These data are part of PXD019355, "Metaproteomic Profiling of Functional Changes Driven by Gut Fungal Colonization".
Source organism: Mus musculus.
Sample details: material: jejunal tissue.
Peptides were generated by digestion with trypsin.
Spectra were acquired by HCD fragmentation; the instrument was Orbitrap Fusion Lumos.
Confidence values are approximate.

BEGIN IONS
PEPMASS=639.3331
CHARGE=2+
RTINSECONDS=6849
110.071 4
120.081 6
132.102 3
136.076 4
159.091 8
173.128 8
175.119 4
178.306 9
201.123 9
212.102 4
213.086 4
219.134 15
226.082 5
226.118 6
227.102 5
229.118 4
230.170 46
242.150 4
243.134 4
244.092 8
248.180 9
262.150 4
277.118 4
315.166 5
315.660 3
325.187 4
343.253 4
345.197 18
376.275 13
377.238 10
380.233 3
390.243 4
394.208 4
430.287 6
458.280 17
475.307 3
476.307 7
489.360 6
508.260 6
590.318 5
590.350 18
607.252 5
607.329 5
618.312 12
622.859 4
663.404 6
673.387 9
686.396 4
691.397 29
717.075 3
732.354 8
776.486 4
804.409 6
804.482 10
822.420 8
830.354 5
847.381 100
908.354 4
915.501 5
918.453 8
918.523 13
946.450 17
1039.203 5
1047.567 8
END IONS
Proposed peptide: [TMT6plex]-DIC[Carbamidomethyl]NDVLSL - near certain
Modifications: a TMT 6/10/11-plex tag on the N-terminus and carbamidomethylation on C3
Formula: C51[13C]4H93N12[15N]O19S
Share of listed intensity explained: 45%
Bond coverage: 8 of 8
Taxon: Mus musculus
Specificity: one end was not made by the enzyme
Assigned peaks:
- 132.10: y1
- 201.12: y2-18
- 219.13: y2
- 230.17: whole tag
- 345.20: b1
- 430.29: a2
- 458.28: b2
- 590.32: a3
- 618.31: b3
- 732.35: b4
- 830.35: b5-17
- 847.38: b5
- 918.45: a6
- 946.45: b6